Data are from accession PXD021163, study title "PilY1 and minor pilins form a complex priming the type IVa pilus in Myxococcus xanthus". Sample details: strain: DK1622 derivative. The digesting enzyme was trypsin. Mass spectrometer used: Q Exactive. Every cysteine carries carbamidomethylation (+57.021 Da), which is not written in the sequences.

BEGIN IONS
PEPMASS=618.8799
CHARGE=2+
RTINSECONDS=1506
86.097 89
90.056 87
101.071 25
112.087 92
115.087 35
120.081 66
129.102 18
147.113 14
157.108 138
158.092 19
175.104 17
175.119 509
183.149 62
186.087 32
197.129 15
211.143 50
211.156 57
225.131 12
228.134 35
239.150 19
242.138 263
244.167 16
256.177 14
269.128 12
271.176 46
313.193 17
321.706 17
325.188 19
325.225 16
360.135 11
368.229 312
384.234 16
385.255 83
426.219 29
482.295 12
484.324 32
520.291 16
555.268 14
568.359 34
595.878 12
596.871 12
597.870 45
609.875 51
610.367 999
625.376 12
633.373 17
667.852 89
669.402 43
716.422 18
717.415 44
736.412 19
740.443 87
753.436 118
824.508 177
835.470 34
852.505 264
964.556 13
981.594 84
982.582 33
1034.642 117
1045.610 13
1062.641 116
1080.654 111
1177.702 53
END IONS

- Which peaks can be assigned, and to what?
  86.097 (imm L/I), 101.071 (imm Q), 112.087 (imm R-NH3), 157.108 (y(1)-H2O), 158.092 (y(1)-NH3), 175.119 (y(1)), 183.149 (internal-PL-CO), 186.087 (internal-GQ), 197.129 (internal-VP), 211.143 (internal-PL), 228.134 (internal-VQ), 239.150 (b(2)-NH3), 256.177 (b(2)), 271.176 (y(2)-NH3), 313.193 (b(6)++), 325.188 (internal-QVP), 368.229 (y(3)-NH3), 384.234 (b(3)), 385.255 (y(3)), 484.324 (y(4)), 568.359 (b(5)), 609.875 (prec-H2O++), 610.367 (prec-NH3++), 625.376 (b(6)), 669.402 (y(6)), 736.412 (b(7)-NH3), 740.443 (y(7)), 753.436 (b(7)), 824.508 (a(8)), 835.470 (b(8)-NH3), 852.505 (b(8)), 964.556 (y(9)-NH3), 981.594 (y(9)), 1034.642 (a(10)), 1045.610 (b(10)-NH3), 1062.641 (b(10)), 1080.654 (y(10))

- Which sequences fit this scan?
  RVQLAGQVPLR
Confidence in the match: 0.99

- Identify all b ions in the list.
  b2, b3, b5, b6, b7, b8 and b10.

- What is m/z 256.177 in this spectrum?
  What appears at m/z 256.177 is b(2), namely the first 2 residues (RV), charge 1+.

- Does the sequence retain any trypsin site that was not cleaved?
  Number missed: 1, directly after R1.